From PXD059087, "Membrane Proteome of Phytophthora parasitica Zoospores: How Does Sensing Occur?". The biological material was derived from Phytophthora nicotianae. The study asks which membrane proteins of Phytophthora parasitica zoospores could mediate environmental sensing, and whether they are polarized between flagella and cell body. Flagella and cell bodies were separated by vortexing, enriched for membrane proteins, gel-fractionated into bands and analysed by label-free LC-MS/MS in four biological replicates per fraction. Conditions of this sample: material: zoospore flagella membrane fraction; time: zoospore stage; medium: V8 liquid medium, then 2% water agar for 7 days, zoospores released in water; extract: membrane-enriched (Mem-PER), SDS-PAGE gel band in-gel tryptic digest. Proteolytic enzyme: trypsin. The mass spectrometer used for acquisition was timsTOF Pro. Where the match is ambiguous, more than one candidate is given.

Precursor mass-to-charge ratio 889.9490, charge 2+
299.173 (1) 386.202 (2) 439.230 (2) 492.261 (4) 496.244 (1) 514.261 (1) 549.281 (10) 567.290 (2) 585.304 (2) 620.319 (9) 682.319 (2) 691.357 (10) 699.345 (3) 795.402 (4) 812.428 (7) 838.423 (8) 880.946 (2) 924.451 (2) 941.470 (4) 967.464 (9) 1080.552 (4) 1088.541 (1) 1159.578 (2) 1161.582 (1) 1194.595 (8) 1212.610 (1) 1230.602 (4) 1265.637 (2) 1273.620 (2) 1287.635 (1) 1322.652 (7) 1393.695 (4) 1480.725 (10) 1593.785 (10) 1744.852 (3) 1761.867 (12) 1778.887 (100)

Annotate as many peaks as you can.
492.26 = y4, 549.28 = y5, 620.32 = y6, 691.36 = y7, 838.42 = y8, 967.46 = y9, 1080.55 = y10, 1194.60 = y11, 1265.64 = y12, 1322.65 = y13, 1393.70 = y14, 1480.73 = y15, 1593.79 = y16, 299.17 = b3, 386.20 = b4, 514.26 = b6, 585.30 = b7, 699.35 = b8, 812.43 = b9, 941.47 = b10, 1088.54 = b11, 1159.58 = b12, 1230.60 = b13, 1287.64 = b14, 439.23 = b5-H2O, 567.29 = b7-H2O, 682.32 = b8-NH3, 795.40 = b9-NH3, 924.45 = b10-NH3, 1212.61 = b13-H2O, 880.95 = p-H2O 2+, 1778.89 = p

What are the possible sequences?
1. GQLSAGANLEFAAGPYGR (prob. 99%)

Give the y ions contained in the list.
y4, y5, y6, y7, y8, y9, y10, y11, y12, y13, y14, y15 and y16.

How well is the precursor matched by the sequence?
Theoretical m/z = 889.9446, thus error = +4.9 ppm.

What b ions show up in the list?
b3, b4, b6, b7, b8, b9, b10, b11, b12, b13 and b14.